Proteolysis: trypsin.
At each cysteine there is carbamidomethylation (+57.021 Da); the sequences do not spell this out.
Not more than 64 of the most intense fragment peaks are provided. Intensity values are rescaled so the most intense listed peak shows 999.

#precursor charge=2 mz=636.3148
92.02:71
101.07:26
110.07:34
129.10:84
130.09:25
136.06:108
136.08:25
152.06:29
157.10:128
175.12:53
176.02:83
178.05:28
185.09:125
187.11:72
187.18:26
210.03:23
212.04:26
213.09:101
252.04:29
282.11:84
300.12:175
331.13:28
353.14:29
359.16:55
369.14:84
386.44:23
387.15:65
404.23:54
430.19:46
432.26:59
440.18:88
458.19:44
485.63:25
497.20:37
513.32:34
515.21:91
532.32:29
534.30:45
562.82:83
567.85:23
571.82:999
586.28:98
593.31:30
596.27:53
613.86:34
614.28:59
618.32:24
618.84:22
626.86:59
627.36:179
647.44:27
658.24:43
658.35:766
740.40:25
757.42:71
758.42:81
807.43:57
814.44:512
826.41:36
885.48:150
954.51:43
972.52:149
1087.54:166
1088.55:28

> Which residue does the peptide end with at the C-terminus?
Arginine, written R.

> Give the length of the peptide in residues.
13 residues.

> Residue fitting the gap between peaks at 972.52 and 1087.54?
The observed gap, 115.02, agrees with the residue mass of aspartate (D), 115.03.

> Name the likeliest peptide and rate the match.
1. SPDSAGVPESVAR 99%

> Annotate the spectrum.
| m/z | ion |
|---|---|
| 175.12 | y_1 |
| 432.26 | y_4 |
| 658.35 | y_6 |
| 757.42 | y_7 |
| 814.44 | y_8 |
| 885.48 | y_9 |
| 972.52 | y_10 |
| 1087.54 | y_11 |
| 185.09 | b_2 |
| 300.12 | b_3 |
| 387.15 | b_4 |
| 458.19 | b_5 |
| 515.21 | b_6 |
| 614.28 | b_7 |
| 740.40 | y_7-NH3 |
| 282.11 | b_3-H2O |
| 369.14 | b_4-H2O |
| 440.18 | b_5-H2O |
| 497.20 | b_6-H2O |
| 596.27 | b_7-H2O |
| 157.10 | a_2 |
| 359.16 | a_4 |
| 430.19 | a_5 |
| 586.28 | a_7 |
| 187.11 | int SV |
| 213.09 | int PD |
| 331.13 | int DSAG |

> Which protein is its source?
Glutamate-1-semialdehyde 2,1-aminomutase 2 (hemL2, Q99T15), residues 165 to 177.

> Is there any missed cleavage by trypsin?
Zero.